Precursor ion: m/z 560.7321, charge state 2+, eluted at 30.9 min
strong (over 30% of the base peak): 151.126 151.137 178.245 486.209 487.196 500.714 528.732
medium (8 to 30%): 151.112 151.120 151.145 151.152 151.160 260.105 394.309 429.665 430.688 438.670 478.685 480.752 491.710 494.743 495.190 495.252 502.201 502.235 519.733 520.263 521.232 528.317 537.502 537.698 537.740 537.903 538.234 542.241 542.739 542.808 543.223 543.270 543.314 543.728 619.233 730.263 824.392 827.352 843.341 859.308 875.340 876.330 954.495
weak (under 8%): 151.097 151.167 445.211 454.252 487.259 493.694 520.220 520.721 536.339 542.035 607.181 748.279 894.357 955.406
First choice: FPQEGM(+15.99)HQM
How sure: more likely than not
Also possible: FPQEGMHQM(+15.99) (less likely)
Localization is not certain.
Protein: SWI/SNF-related matrix-associated actin-dependent regulator of chromatin subfamily A member 2 (SMARCA2, P51531) | Residues: 65-73 | Species: Homo sapiens
Assignments, assuming the first:
ion	m/z
y2-H2O	260.11
y7-H2O++	429.67
y7++	438.67
y8-NH3++	478.69
b8++	486.21
y8++	487.20
b4	502.24
p-CH4SO++	528.73
y5	619.23
y6-H2O	730.26
y6	748.28
b7	843.34
y7-NH3	859.31
y7	876.33

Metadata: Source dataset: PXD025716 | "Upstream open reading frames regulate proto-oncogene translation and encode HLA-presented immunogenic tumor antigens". The sample was obtained from Homo sapiens. Experimental condition: material: CD34-enriched hematopoietic progenitor cells from mobilized blood; clinical group: benign (no hematological malignancy); extract: HLA class I peptides (W6/32 immunoaffinity); method: nano-LC-MS/MS, Orbitrap Fusion Lumos, CID, positive. The samples were not digested with a protease. Fragmented by CID.